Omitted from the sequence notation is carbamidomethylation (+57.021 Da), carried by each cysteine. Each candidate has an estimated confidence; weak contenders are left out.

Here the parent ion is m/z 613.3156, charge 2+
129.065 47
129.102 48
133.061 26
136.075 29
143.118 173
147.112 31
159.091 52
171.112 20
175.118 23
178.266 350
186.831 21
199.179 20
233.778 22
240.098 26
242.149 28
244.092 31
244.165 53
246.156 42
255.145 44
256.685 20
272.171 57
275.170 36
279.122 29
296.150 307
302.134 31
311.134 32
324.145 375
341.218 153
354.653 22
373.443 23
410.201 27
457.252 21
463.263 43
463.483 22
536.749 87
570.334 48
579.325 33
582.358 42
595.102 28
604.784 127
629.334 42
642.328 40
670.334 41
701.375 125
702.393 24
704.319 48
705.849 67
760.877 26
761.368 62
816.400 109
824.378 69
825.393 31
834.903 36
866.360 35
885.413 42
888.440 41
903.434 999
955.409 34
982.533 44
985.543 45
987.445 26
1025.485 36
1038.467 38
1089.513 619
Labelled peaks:
y1	147.11
y2	244.17
y3	341.22
y5	582.36
y8^2	463.26
y9	982.53
b2	244.09
b8	885.41
y1-H2O	129.10
Best match: DQGPM[Oxidation]VLQPPK 0.90
Formula: C53H88N14O17S | Calculated mass: 1224.6173 Da | Matched intensity: 9% | Cleavages seen: 6 of 10 | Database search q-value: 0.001 | Precursor neutral mass: 1224.617 Da | Order not shown by the fragments: D1-Q2, P4-V6, L7-Q8
Apparently also in the isolation window: HWSDMLANPR (2+, m/z 613.79): y1 175.12, y2 272.17, b2 324.15, y4 457.25, y5 570.33, y6 701.38, y7 816.40, y8 903.43, b8 955.41, y9 1089.51

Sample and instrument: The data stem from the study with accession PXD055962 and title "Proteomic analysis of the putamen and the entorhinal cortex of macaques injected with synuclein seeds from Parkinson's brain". Conditions of this sample: organism: Papio (baboon). For digestion, trypsin was used. MS instrument: Orbitrap Fusion Lumos | fragmentation: HCD.